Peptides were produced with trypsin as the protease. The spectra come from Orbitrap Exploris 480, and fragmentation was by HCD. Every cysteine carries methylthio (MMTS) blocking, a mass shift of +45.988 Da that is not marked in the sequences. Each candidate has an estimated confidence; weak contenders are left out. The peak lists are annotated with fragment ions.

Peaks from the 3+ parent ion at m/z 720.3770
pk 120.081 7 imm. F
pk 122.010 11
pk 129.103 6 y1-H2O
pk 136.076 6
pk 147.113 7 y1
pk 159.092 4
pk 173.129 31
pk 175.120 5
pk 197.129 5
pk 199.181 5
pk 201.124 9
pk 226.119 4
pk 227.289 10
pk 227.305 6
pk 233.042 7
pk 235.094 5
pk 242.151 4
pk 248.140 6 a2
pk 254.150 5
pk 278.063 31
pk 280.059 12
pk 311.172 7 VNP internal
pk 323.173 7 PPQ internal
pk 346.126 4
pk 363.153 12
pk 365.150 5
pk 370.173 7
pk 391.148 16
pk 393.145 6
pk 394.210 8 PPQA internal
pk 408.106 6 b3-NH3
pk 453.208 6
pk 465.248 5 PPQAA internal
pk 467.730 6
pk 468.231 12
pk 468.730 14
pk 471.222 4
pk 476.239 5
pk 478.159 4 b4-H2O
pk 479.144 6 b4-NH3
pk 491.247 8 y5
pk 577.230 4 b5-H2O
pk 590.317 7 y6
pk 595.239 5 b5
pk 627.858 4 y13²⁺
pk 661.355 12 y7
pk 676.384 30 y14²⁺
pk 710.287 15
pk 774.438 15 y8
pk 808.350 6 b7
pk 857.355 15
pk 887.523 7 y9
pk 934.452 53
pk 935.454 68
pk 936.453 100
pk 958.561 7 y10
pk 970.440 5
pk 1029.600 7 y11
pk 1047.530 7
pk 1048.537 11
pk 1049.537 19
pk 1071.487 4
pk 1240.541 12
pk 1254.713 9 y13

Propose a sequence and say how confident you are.
QFCAVVNPPQAAILAVGSAEK (good)

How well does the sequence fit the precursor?
The m/z calculates to 720.3711, so the error is +8.2 ppm.

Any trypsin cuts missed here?
Zero missed sites.

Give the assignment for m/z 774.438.
mz=774.438; ion=y8; description=the last 8 residues (LAVGSAEK), charge 1+

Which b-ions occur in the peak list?
b5 and b7.